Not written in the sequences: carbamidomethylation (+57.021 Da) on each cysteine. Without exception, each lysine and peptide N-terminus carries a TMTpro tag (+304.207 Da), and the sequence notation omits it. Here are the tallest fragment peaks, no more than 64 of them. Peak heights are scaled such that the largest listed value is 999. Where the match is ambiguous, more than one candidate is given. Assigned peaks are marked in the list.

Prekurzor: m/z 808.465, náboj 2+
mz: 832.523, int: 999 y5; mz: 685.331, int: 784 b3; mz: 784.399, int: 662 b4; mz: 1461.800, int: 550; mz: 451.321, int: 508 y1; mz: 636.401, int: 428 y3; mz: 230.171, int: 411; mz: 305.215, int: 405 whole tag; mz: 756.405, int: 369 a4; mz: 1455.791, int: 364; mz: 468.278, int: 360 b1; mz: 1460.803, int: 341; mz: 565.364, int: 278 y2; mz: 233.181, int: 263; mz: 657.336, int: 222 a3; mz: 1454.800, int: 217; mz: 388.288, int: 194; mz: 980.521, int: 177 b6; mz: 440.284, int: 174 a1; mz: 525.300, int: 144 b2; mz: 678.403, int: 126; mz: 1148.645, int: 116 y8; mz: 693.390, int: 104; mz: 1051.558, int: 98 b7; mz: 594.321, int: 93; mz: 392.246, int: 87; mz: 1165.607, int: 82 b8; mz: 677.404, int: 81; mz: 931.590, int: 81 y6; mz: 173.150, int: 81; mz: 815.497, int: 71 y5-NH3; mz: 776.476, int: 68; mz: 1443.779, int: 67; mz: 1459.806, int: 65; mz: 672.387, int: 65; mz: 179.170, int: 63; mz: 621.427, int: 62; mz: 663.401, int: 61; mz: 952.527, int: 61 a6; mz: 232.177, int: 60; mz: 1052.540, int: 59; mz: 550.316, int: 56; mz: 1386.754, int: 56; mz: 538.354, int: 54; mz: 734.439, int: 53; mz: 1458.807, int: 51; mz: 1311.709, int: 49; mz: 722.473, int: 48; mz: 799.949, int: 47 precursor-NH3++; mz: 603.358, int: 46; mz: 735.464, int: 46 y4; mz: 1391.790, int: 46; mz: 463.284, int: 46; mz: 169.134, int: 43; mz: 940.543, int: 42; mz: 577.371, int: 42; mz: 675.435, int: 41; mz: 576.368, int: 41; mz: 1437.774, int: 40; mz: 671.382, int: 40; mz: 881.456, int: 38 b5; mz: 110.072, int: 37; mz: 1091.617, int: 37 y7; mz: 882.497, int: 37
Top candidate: YGCVPVANK, 99%
Chemical formula: C60[13C]14H120N14[15N]4O19S | Calculated monoisotopic mass: 1614.9049 Da | Cleavages seen: 8 of 8 | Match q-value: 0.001 | Source protein: Sperm-associated antigen 7 (SPAG7, O75391) | Organism: Homo sapiens | Neutral mass: 1614.915 Da | Cleavage: one end was not made by the enzyme

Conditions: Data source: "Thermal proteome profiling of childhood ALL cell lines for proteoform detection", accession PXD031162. The sample analysed here came from Homo sapiens. Sample conditions: material: cells; health: childhood B cell precursor acute lymphoblastic leukemia; extract: soluble protein after heat treatment; fraction: 56. Proteins were subjected to digestion with trypsin. Instrument: Q Exactive HF (fragmentation by HCD).